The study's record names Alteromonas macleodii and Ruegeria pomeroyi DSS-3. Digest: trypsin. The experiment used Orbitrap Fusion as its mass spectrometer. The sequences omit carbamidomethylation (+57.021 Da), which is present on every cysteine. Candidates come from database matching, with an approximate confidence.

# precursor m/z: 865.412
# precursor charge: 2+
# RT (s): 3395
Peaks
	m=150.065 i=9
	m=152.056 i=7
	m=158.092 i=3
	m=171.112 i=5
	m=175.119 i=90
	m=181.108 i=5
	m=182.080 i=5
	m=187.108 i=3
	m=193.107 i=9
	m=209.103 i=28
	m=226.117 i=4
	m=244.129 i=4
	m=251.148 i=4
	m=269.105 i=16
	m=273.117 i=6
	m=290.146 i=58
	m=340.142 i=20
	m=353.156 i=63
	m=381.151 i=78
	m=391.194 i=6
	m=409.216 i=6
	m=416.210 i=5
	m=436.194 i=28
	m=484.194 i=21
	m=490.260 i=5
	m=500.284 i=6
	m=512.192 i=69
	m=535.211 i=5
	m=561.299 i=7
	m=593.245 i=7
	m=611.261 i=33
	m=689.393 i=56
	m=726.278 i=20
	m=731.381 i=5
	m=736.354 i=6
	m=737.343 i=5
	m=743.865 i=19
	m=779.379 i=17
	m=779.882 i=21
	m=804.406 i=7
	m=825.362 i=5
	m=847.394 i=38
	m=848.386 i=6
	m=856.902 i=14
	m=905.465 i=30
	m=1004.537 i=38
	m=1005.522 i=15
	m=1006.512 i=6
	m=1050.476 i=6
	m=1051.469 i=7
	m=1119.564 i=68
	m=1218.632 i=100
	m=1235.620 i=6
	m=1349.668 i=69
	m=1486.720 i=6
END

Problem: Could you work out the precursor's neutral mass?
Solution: 1728.809 Da, i.e. (m/z − 1.00728) × 2.

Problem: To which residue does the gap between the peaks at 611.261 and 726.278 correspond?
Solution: The difference is 115.017, which corresponds to aspartate (D), residue mass 115.027.

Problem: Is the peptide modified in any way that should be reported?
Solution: The answer is no.

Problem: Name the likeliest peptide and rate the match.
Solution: GDAHMVDVTDKAVTDR
Confidence in the match: 0.99
Close rivals: none in contention

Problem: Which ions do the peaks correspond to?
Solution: y11 = 1218.632; y1 = 175.119; b4 = 381.151; b5 = 512.192; y12 = 1349.668; y10 = 1119.564; a4 = 353.156; y2 = 290.146; y6 = 689.393; y9 = 1004.537; b6 = 611.261; y8 = 905.465; int. AH = 209.103; a5 = 484.194; y14²⁺ 13C = 779.882; b7 = 726.278; int. AHM = 340.142; y13²⁺ = 743.865; y14²⁺ = 779.379; int. HM = 269.105; prec-NH3²⁺ = 856.902; y5 = 561.299; b6-H2O = 593.245; y3 = 391.194; y13 = 1486.720; y2-NH3 = 273.117; int. AV = 171.112; b8 = 825.362; int. AH-CO = 181.108; y4 = 490.260; int. DK = 244.129; y1-NH3 = 158.092

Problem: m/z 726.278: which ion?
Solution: The ion at m/z 726.278 is b7, corresponding to the first 7 residues (GDAHMVD), charge 1+.

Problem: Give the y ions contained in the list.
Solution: y1, y2, y3, y4, y5, y6, y8, y9, y10, y11, y12, y13 and y14.

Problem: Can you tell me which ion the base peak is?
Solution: Ion: y11. m/z: 1218.632. Corresponds to the last 11 residues (VDVTDKAVTDR), charge 1+.